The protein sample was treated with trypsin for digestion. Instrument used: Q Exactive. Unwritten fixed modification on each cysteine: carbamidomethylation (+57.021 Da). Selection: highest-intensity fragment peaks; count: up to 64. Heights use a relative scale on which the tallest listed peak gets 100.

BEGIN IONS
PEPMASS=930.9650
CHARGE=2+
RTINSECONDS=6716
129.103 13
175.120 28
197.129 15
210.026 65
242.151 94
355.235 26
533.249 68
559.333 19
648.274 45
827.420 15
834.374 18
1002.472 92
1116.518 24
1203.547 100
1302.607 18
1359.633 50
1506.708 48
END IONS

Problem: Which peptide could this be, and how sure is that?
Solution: {"AAVIFGVSNPASVN(deam)GWDR": "99%"}

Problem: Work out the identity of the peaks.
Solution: {"y11": 1203.547, "b3": 242.151, "y9": 1002.472, "y4": 533.249, "y13": 1359.633, "y14": 1506.708, "y5": 648.274, "y1": 175.120, "b4": 355.235, "y10": 1116.518, "b6": 559.333, "y12": 1302.607, "y7": 834.374}